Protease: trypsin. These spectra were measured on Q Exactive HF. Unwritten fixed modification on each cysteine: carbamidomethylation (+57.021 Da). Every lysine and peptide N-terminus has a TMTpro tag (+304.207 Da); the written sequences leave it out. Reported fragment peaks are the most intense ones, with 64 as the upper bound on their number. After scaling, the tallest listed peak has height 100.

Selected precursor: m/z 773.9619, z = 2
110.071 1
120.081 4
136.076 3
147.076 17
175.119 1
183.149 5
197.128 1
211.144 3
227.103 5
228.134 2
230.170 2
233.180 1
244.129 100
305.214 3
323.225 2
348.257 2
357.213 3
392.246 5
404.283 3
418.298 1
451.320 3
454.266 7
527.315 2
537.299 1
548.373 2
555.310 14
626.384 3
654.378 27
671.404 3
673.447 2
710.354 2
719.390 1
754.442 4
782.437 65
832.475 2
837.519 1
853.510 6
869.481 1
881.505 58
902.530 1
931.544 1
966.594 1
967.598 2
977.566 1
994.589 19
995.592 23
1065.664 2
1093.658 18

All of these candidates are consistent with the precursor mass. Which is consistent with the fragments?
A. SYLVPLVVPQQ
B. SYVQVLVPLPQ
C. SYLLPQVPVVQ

B.

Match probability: 99%
Identified fragments: y1 +Q at 147.076; y2 +P at 244.129; y3 +L at 357.213; y4 +P at 454.266; b1 +S at 392.246; b2 +Y at 555.310; b3 +V at 654.378; b4 +Q at 782.437; b5 +V at 881.505; b6 +L at 994.589; b7 +V at 1093.658; y2-NH3 at 227.103; b2-H2O at 537.299; b6-NH3 at 977.566; a2 at 527.315; a3 at 626.384; a4 at 754.442; a5 at 853.510; a6 at 966.594; a7 at 1065.664; internal PL-CO at 183.149; internal VP at 197.128; internal PL at 211.144; internal VQ at 228.134; Y immonium at 136.076; intact tag at 305.214; a6 isotope at 967.598; b6 isotope at 995.592